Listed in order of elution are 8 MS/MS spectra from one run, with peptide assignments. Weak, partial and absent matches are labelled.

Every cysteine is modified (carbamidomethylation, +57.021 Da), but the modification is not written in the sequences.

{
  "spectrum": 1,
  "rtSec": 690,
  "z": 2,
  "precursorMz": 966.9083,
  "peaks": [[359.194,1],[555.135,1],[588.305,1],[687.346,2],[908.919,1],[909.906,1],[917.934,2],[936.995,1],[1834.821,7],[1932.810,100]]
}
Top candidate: KETVETAQDDETSS(+79.97)QGK
Conf.: 20%
Runners-up: KETVETAQDDETS(+79.97)SQGK, 20%; KETVET(+79.97)AQDDETSSQGK, 10%; KETVETAQDDET(+79.97)SSQGK, 10%
The site of the modification is ambiguous.
Labelled peaks for the leading candidate: 359.194 b3, 917.934 prec-H3PO4^2, 1932.810 prec

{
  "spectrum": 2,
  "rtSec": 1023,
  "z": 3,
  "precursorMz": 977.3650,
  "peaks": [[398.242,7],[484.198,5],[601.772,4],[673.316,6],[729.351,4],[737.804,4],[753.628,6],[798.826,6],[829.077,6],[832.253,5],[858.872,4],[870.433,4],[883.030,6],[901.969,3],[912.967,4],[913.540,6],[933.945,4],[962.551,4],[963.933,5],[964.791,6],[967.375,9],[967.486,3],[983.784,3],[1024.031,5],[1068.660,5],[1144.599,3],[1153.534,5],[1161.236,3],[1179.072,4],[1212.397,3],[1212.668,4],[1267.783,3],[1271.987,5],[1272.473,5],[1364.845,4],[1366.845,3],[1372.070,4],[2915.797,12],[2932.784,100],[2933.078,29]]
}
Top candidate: DRDY(+79.97)SDHPSGGSYRDSY(+79.97)ESYGNSR
Conf.: 15%
Runners-up: DRDY(+79.97)SDHPSGGSYRDSYESY(+79.97)GNSR, 10%; DRDY(+79.97)SDHPSGGSYRDSYESYGNS(+79.97)R, 5%; DRDY(+79.97)SDHPSGGSY(+79.97)RDSYESYGNSR, 5%
The site of the modification is ambiguous.
Labelled peaks for the leading candidate: 832.253 b6, 1272.473 y21^2

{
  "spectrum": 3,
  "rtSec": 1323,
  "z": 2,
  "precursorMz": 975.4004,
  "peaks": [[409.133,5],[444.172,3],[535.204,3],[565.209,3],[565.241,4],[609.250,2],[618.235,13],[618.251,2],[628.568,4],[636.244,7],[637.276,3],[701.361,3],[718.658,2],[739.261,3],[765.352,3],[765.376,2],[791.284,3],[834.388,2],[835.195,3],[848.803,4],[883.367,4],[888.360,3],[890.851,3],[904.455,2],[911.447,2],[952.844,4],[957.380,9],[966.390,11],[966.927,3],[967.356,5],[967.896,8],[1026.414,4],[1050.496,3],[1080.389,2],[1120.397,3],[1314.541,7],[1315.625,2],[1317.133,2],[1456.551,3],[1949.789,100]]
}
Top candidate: SSSADSTPS(+79.97)PTSSLSSEDK
Conf.: 85%
Runners-up: none
Backbone bonds with an ion: 7 of 18
Species: Homo sapiens
Labelled peaks: 535.204 b6, 565.241 y5, 609.250 y11^2, 618.235 b7-H2O, 636.244 b7, 765.352 y7, 834.388 y8-H2O, 888.360 y17^2, 966.390 prec-H2O^2, 1050.496 y10, 1080.389 b11-H2O, 1314.541 y12, 1949.789 prec

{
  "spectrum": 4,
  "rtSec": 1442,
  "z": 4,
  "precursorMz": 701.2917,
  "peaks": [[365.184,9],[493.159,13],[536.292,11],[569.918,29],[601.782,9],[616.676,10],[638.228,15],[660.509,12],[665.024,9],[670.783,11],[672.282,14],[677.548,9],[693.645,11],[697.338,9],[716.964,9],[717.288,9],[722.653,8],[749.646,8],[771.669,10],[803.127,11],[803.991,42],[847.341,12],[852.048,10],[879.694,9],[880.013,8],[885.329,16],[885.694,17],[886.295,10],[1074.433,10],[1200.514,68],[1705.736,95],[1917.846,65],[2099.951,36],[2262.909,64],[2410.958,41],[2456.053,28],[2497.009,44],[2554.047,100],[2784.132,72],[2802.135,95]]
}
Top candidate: FTGSFDDDPDPHRDPY(+79.97)GEEVDRR
Conf.: 90%
Runners-up: none
Backbone bonds with an ion: 9 of 22
Species: Homo sapiens
Labelled peaks: 493.159 int(FDDD), 803.991 y19^3, 885.329 b8, 885.694 y22^3, 1074.433 y17^2, 1200.514 y9, 1705.736 y13, 1917.846 y15, 2262.909 y18, 2497.009 y20, 2554.047 y21, 2802.135 prec

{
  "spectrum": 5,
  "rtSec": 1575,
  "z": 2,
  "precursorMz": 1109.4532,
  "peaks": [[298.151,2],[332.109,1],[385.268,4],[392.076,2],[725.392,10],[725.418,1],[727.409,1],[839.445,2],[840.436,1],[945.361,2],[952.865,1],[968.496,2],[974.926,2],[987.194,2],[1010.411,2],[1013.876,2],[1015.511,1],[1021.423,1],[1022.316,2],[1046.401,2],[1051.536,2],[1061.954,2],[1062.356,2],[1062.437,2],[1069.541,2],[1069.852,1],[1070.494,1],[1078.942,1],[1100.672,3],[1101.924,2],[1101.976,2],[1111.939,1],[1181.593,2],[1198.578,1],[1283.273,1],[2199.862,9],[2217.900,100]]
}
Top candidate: VTDDM(+15.99)Y(+79.97)AEQTENPENPLR
Conf.: 55%
Runners-up: none
Labelled peaks: 725.392 y6, 839.445 y7, 968.496 y8, 1051.536 y9-H2O, 1069.541 y9, 2217.900 prec

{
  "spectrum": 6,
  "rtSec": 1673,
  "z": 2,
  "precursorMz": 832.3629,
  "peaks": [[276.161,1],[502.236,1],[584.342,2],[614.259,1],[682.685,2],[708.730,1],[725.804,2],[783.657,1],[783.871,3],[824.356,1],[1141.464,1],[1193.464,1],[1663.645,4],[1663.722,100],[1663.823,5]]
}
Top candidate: KLDNLQCLY(+79.97)CEK
Conf.: 60%
Runners-up: none
Labelled peaks: 584.342 b5, 1193.464 y8, 1663.722 prec

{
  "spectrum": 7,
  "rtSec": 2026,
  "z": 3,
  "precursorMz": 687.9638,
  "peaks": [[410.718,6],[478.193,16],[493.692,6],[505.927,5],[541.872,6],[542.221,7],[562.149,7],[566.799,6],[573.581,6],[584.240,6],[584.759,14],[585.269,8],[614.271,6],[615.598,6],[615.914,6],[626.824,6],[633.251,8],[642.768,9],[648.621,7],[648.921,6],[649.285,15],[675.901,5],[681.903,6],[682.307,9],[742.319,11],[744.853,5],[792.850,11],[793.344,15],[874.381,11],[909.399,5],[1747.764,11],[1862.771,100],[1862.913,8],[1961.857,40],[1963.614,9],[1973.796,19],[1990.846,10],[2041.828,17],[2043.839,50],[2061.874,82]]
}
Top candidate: AQDYTWEDHGY(+79.97)SLIQR
Conf.: 90%
Runners-up: none
Backbone bonds with an ion: 7 of 15
Species: Homo sapiens
Labelled peaks: 478.193 b4, 584.759 y9^2, 649.285 y10^2, 742.319 y11^2, 792.850 y12^2, 874.381 y13^2, 1747.764 y13, 1862.771 y14, 1973.796 y15-NH3, 1990.846 y15, 2061.874 prec

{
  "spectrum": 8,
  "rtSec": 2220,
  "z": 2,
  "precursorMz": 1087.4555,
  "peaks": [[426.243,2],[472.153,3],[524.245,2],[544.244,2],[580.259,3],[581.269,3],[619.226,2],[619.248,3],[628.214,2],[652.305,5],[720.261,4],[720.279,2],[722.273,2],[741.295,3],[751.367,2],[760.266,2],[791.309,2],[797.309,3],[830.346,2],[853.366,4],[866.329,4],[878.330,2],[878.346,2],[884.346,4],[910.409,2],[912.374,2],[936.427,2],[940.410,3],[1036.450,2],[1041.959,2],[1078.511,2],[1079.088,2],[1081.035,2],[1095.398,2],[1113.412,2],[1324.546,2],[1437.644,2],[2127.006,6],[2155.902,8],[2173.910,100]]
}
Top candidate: YSESLLCSNLESATYS(+79.97)NR
Conf.: 45%
Runners-up: YSESLLCSNLESATY(+79.97)SNR, 40%
The site of the modification is ambiguous.
Species: Homo sapiens
Labelled peaks for the leading candidate: 580.259 b5, 619.226 y4, 720.279 y5, 741.295 y12^2, 791.309 y6, 853.366 b7, 878.346 y7, 940.410 b8, 1036.450 b9-H2O, 1437.644 b13-NH3, 2173.910 prec

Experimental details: Organism of origin: Homo sapiens. Proteolysis was carried out with trypsin.